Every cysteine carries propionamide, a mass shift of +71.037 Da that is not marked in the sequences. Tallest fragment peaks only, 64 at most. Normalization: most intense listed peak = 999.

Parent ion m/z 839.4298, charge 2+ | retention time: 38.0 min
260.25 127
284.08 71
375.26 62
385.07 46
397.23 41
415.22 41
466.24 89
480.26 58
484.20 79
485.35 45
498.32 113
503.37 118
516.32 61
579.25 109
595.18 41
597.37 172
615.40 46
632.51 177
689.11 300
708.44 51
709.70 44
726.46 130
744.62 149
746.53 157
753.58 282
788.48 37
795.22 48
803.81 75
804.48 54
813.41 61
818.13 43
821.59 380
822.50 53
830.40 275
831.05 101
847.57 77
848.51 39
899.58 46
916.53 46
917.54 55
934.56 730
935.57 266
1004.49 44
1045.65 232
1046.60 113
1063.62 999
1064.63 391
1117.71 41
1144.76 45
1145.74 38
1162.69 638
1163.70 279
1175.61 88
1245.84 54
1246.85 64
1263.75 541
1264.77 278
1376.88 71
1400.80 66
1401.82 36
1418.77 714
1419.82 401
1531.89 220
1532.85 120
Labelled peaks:
260.25 y2 +LK
375.26 y3 +D
503.37 y4 +K
632.51 y5 +E
746.53 y6 +N
847.57 y7 +T
934.56 y8 +S
1063.62 y9 +E
1162.69 y10 +V
1263.75 y11 +T
1376.88 y12 +L
689.11 y12(2+)
753.58 y13(2+) +E
415.22 b4
516.32 b5 +T
1175.61 b11
1418.77 b13 +KD
1531.89 b14 +L
916.53 y8-H2O
917.54 y8-NH3
1045.65 y9-H2O
1144.76 y10-H2O
1245.84 y11-H2O
1246.85 y11-NH3
284.08 b3-H2O
397.23 b4-H2O
498.32 b5-H2O
597.37 b6-H2O
726.46 b7-H2O
813.41 b8-H2O
1400.80 b13-H2O
744.62 y13-H2O(2+) or b7
830.40 precursor-H2O(2+)
848.51 y7 iso1
935.57 y8 iso1
1064.63 y9 iso1
1163.70 y10 iso1
1264.77 y11 iso1
1419.82 b13 iso1
1532.85 b14 iso1
Candidate: ATELTVESTNEKDLK (prob. 0.99)
Elemental formula: C70H120N18O29; Error: -1.1 ppm; Intensity explained: 84%; Bond coverage: 13 of 14; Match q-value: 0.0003; Protein's organism: Clostridioides difficile; Observed mass: 1676.845 Da; Order not shown by the fragments: A1-T2

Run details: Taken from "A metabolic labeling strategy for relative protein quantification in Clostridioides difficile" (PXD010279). The biological source of the sample is Clostridioides difficile 630. For digestion, trypsin was used. These are CID spectra acquired on LTQ Orbitrap Velos. Fragment masses are of low resolution, good to about 0.5 m/z.